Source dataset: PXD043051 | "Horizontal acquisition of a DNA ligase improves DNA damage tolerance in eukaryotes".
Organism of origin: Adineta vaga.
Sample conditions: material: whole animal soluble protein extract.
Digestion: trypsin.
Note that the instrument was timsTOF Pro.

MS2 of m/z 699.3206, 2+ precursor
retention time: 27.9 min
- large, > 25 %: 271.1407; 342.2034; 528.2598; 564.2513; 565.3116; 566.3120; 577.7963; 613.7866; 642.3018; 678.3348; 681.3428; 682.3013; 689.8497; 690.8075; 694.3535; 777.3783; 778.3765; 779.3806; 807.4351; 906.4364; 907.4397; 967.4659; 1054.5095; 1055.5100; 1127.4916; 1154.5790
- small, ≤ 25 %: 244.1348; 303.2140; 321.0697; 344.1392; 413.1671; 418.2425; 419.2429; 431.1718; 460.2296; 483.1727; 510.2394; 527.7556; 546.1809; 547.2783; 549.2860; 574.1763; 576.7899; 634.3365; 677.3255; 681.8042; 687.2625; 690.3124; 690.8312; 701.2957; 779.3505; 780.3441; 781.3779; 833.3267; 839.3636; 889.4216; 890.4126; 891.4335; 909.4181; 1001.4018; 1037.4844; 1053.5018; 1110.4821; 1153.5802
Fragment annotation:
303.2140,y2
418.2425,y3
565.3116,y4
694.3535,y5
807.4351,y6
967.4659,y7
1127.4916,y8
564.2513,y8²⁺
613.7866,y9²⁺
642.3018,y10²⁺
271.1407,b3
431.1718,b4
833.3267,b7
677.3255,y5-NH3
1110.4821,y8-NH3
413.1671,b4-H2O
574.1763,b5-NH3
687.2625,b6-NH3
690.3124,parent-H2O²⁺
690.8075,parent-NH3²⁺
Interpretation: NGVC[Carbamidomethyl]C[Carbamidomethyl]LEFDRK (99%)
Formula: C57H92N18O19S2
Monoisotopic mass: 1396.6228 Da
Precursor mass error: +2.8 ppm
Matched intensity: 40%
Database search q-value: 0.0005
Observed mass: 1396.627 Da